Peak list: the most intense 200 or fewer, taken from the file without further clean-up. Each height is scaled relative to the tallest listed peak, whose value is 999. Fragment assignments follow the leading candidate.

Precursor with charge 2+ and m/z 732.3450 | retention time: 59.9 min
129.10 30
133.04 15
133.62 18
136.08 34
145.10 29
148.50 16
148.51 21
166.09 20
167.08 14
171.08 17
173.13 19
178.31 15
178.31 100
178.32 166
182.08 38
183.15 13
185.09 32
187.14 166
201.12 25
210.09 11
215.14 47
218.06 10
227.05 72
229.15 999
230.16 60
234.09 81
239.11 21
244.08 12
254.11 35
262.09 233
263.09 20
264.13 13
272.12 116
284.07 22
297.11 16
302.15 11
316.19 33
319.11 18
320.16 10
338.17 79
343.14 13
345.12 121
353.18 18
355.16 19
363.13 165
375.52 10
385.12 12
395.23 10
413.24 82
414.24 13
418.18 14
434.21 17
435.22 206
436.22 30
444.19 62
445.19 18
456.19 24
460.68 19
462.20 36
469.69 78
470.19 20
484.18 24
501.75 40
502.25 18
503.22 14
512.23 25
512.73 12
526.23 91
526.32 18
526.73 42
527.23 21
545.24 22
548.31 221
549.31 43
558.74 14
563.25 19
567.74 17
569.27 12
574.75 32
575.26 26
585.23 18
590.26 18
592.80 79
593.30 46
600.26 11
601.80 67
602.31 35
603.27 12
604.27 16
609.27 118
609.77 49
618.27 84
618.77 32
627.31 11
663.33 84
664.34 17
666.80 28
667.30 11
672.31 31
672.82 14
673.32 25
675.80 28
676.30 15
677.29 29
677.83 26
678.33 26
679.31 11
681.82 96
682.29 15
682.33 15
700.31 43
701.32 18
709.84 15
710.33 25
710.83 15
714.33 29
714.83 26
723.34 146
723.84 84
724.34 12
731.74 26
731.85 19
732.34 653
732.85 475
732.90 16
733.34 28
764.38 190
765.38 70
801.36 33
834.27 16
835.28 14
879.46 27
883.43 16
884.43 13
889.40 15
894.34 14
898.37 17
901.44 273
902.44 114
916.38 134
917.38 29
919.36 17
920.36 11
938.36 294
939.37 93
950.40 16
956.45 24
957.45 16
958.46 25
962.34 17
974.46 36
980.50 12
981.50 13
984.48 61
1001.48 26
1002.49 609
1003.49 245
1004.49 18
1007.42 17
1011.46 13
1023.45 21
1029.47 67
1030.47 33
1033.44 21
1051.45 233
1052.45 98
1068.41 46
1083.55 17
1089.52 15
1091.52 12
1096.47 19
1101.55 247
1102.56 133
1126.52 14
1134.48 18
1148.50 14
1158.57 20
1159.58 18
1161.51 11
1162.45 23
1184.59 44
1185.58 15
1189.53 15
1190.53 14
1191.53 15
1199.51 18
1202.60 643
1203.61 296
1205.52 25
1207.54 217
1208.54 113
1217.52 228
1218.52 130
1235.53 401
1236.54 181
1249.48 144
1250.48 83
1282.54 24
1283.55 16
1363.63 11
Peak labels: y2 229.15, y3 316.19, y4 413.24, y5 526.32, y6 663.33, y7 764.38, y8 901.44, y9 1002.49, y9++ 501.75, y10 1101.55, y11 1202.60, y11++ 601.80, y12++ 681.82, b2 262.09, b3 363.13, b4 462.20, b5 563.25, b6 700.31, b7 801.36, b8 938.36, b8++ 469.69, b9 1051.45, b9++ 526.23, b10 1148.50, b10++ 574.75, b11 1235.53, b11++ 618.27, b12++ 666.80, y4-H2O 395.23, y8-H2O 883.43, y9-H2O 984.48, y10-H2O 1083.55, y11-H2O 1184.59, y11-H2O++ 592.80, b2-H2O 244.08, b3-H2O 345.12, b4-H2O 444.19, b5-H2O 545.24, b6-H2O 682.29, b8-H2O++ 460.68, b9-H2O 1033.44, b11-H2O 1217.52, b11-H2O++ 609.27, a2 234.09, a4 434.21, a6 672.31, a9 1023.45, a11 1207.54, parent-H2O++ 723.34, parent++ 732.34, internal PS-H2O 167.08, internal TV-CO 173.13, internal PS 185.09, internal TV 201.12, internal TH 239.11, imm C(cam) 133.04, y2 iso1 230.16, b2 iso1 263.09, y4 iso1 414.24, b4-H2O iso1 445.19, b8++ iso1 470.19, y9++ iso1 502.25, b9++ iso1 526.73, b9++ iso2 527.23, b10++ iso1 575.26, y11-H2O++ iso1 593.30, y11++ iso1 602.31, b11-H2O++ iso1 609.77, b11++ iso1 618.77, y6 iso1 664.34, b12++ iso1 667.30, a6 iso1 673.32, y12++ iso1 682.33, b6 iso1 701.32, parent-H2O++ iso1 723.84, parent-H2O++ iso2 724.34, parent++ iso1 732.85, parent++ iso2 733.34, y7 iso1 765.38, y8-H2O iso1 884.43, y8 iso1 902.44, b8 iso1 939.37, y9 iso1 1003.49, y9 iso2 1004.49, b9 iso1 1052.45, y10 iso1 1102.56, y11 iso1 1203.61, a11 iso1 1208.54, b11-H2O iso1 1218.52, b11 iso1 1236.54
Assignment: TC(+57.02)TVTHTDLPSPL and a sodium ion in place of a proton (+21.982 Da), position not fixed by the fragments (90%)

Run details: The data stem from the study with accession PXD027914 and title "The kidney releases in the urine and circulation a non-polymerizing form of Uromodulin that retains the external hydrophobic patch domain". This one is from Homo sapiens. Protease for the digest: chymotrypsin. Fragmentation technique: HCD.